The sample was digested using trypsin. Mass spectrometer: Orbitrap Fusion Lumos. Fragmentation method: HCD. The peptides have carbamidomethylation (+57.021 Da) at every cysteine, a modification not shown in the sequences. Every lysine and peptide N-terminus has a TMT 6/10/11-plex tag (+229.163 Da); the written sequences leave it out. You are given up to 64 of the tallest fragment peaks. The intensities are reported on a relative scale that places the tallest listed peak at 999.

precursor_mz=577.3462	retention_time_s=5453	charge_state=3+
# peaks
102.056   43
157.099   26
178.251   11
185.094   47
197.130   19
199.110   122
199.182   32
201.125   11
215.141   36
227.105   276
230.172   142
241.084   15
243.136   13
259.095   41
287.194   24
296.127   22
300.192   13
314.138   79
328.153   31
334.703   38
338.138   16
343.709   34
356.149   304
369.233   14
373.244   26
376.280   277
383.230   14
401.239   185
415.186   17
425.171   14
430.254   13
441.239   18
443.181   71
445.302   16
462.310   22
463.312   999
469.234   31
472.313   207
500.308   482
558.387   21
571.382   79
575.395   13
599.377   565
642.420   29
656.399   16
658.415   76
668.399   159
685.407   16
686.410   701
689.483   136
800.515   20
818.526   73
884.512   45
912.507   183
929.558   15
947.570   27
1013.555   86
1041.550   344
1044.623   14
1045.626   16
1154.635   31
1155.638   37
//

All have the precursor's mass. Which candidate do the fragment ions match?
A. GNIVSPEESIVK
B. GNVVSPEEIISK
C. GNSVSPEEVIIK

Best fit: B

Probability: 0.99
Marked peaks: 376.280 -> y1 | 463.312 -> y2 | 689.483 -> y4 | 818.526 -> y5 | 947.570 -> y6 | 1044.623 -> y7 | 287.194 -> b1 | 401.239 -> b2 | 500.308 -> b3 | 599.377 -> b4 | 686.410 -> b5 | 912.507 -> b7 | 1041.550 -> b8 | 1154.635 -> b9 | 445.302 -> y2-H2O | 558.387 -> y3-H2O | 800.515 -> y5-H2O | 929.558 -> y6-H2O | 656.399 -> y10-H2O(2+) | 383.230 -> b2-H2O | 668.399 -> b5-H2O | 373.244 -> a2 | 472.313 -> a3 | 571.382 -> a4 | 658.415 -> a5 | 884.512 -> a7 | 1013.555 -> a8 | 157.099 -> internal SP-CO | 185.094 -> internal SP | 199.110 -> internal PE-CO | 201.125 -> internal IS | 215.141 -> internal EI-CO | 227.105 -> internal PE | 241.084 -> internal EE-H2O | 243.136 -> internal EI | 259.095 -> internal EE | 296.127 -> internal SPE-H2O | 314.138 -> internal SPE | 338.138 -> internal PEE-H2O | 356.149 -> internal PEE | 443.181 -> internal SPEE | 469.234 -> internal PEEI | 102.056 -> immonium E | 230.172 -> tag ion | 1045.626 -> y7 iso1 | 1155.638 -> b9 iso1